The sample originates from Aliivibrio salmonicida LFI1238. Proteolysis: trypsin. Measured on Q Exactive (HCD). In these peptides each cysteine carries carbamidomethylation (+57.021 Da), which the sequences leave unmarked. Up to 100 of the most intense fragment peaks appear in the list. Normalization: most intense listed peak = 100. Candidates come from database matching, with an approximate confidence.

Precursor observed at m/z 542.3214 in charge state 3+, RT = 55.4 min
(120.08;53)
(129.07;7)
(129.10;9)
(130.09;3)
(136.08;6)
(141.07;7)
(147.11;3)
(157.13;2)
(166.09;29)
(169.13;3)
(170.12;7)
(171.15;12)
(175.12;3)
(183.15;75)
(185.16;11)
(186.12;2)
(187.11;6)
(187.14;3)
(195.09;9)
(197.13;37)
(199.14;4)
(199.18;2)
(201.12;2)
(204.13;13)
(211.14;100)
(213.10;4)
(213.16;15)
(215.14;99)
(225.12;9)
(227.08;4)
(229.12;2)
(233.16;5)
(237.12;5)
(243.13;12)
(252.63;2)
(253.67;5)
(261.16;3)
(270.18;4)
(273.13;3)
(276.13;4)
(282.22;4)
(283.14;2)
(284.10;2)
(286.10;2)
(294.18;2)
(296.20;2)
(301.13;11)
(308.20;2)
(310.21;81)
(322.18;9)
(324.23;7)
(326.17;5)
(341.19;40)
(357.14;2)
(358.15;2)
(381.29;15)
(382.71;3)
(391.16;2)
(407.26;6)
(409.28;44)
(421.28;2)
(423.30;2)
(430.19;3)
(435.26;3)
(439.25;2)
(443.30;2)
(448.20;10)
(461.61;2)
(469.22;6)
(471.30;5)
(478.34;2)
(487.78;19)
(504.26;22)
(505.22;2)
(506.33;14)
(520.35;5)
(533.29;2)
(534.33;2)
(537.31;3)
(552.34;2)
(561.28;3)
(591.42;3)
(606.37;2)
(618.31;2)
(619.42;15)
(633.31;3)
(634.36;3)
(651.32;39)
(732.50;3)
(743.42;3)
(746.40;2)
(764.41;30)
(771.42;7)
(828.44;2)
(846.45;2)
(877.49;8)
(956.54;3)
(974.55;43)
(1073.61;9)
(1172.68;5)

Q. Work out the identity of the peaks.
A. 147.11 y1; 204.13 y2; 341.19 y3; 504.26 y4; 252.63 y4²⁺; 651.32 y5; 326.17 y5²⁺; 764.41 y6; 382.71 y6²⁺; 877.49 y7; 439.25 y7²⁺; 974.55 y8; 487.78 y8²⁺; 1073.61 y9; 537.31 y9²⁺; 1172.68 y10; 461.61 y12³⁺; 243.13 b2; 552.34 b5; 129.10 y1-H2O; 130.09 y1-NH3; 186.12 y2-H2O; 187.11 y2-NH3; 225.12 b2-H2O; 322.18 b3-H2O; 435.26 b4-H2O; 534.33 b5-H2O; 215.14 a2; 169.13 internal-VP-CO; 171.15 internal-VV-CO; 183.15 internal-LP-CO; 185.16 internal-LV-CO; 195.09 internal-HG; 197.13 internal-VP; 199.14 internal-VV; 211.14 internal-LP; 213.16 internal-LV; 233.16 internal-LF-CO; 261.16 internal-LF; 273.13 internal-YH-CO; 296.20 internal-VVP; 301.13 internal-YH; 310.21 internal-PLV; 324.23 internal-LPL; 358.15 internal-YHG; 409.28 internal-PLVV; 423.30 internal-LPLV; 448.20 internal-FYH; 471.30 internal-PLLF; 505.22 internal-FYHG; 506.33 internal-PLVVP; 561.28 internal-LFYH; 619.42 internal-PLVVPL; 634.36 internal-PLLFY; 771.42 internal-PLLFYH; 120.08 immonium F; 136.08 immonium Y

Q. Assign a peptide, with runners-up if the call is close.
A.
1) ELPLVVPLLFYHGK (confidence 99%)